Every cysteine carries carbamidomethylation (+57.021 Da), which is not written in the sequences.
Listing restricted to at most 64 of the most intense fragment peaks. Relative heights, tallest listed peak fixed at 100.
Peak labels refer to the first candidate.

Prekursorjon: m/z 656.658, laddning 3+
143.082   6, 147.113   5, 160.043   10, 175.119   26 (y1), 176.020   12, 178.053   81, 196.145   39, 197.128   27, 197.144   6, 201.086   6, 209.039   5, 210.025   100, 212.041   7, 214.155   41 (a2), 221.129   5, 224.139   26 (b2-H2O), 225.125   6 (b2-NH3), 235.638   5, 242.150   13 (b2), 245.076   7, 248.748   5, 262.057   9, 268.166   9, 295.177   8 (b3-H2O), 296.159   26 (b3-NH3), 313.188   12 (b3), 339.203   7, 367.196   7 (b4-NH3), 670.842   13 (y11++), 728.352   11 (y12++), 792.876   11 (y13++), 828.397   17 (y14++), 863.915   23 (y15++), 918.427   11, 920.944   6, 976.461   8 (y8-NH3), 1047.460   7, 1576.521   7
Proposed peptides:
- QLAAEDTFVSQRGFNER, probability 90%
PTMs: none | Calculated monoisotopic mass: 1966.9497 Da | Share of listed intensity explained: 39% | Cleavages seen: 6 of 16 | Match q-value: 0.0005 | Protein: Uncharacterized protein (LtaPh_0503500, A0A640K7X8) | Species: Leishmania tarentolae | Observed mass: 1966.952 Da

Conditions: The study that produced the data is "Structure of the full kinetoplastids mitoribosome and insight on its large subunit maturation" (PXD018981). Species in the dataset: Leishmania tarentolae and Trypanosoma cruzi cruzi. Digestion protease: trypsin. Fragmentation by HCD; spectra measured on Q Exactive.